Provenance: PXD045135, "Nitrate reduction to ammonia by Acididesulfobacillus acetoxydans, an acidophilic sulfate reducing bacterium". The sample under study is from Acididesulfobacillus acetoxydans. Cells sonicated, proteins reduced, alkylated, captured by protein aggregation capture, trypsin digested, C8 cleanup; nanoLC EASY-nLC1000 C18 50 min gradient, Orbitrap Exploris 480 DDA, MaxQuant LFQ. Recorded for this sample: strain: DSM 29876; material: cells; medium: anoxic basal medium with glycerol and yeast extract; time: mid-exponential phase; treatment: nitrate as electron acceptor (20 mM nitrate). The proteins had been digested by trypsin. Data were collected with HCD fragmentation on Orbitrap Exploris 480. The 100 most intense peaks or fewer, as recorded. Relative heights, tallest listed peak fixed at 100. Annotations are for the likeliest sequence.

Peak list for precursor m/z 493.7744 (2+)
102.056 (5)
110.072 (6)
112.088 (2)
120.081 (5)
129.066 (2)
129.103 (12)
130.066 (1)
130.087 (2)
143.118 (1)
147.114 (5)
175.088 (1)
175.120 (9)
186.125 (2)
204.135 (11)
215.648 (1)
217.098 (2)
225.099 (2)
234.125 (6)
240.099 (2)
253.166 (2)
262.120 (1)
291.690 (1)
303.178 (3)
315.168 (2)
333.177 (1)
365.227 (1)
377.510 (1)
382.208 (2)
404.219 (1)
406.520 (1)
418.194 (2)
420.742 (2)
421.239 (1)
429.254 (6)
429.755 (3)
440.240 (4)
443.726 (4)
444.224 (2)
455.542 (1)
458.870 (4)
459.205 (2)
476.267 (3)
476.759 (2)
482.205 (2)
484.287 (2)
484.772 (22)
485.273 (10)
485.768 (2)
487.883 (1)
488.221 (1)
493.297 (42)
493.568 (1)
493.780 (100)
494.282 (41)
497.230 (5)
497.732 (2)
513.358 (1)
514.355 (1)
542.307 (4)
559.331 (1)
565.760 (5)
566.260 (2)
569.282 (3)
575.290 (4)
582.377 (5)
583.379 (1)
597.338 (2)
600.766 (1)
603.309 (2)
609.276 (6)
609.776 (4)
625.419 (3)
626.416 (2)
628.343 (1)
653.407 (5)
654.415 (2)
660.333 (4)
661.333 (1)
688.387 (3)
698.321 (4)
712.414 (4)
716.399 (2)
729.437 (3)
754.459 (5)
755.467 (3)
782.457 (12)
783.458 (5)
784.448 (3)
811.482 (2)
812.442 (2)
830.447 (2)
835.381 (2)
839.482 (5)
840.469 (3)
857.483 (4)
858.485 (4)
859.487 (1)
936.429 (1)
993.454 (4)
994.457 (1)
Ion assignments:
y1 +R 175.12
y4 +EVR 559.33
y6 +GI 729.44
y6++ 365.23
y7 +Q 857.48
y7++ 429.25
y4-NH3 542.31
y6-NH3 712.41
y7-H2O 839.48
y7-NH3 840.47
y7-NH3++ 420.74
b2-H2O 240.10
a1 102.06
p-H2O++ 484.77
R-NH3 immonium 112.09
y7++ iso1 429.76
p-H2O++ iso1 485.27
Candidate peptides:
* EQGIEVRR: almost certain, 98%
PTMs: none; Chemical formula: C40H71N15O14; Calculated mass: 985.5305 Da; Precursor mass error: +3.8 ppm; Intensity explained: 17%; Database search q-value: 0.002; Protein: Threonine synthase (DEACI_0848, A0A8S0XAP4); Residues: 386-393; Taxon: Acididesulfobacillus acetoxydans; Precursor neutral mass: 985.534 Da; Order not fixed by the main ion series: G3-I4, E5-R7